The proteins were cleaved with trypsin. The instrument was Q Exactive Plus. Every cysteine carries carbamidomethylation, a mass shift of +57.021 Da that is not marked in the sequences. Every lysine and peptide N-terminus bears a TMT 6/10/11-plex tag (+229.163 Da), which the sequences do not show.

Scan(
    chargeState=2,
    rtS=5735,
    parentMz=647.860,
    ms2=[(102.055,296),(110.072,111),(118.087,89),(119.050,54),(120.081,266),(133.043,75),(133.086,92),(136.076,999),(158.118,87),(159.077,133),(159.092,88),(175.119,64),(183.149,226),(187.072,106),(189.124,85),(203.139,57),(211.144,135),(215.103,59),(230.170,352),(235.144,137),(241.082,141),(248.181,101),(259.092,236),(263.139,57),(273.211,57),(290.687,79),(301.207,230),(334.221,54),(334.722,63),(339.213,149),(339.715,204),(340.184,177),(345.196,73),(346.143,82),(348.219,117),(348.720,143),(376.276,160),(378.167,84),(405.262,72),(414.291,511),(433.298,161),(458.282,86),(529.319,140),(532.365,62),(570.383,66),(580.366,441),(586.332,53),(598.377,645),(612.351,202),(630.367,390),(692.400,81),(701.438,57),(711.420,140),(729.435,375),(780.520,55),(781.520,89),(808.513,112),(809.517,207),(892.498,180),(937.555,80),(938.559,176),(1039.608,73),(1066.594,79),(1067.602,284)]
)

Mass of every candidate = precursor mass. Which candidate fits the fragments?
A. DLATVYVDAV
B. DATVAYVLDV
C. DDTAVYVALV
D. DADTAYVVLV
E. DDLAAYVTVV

A

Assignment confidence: 99%
Fragment matches: 118.087 y1, 136.076 imm(Y), 189.124 y2, 230.170 whole tag, 345.196 b1, 378.167 YVD internal, 458.282 b2, 529.319 b3, 612.351 b4-H2O, 630.367 b4, 701.438 a5, 711.420 b5-H2O, 729.435 b5, 892.498 b6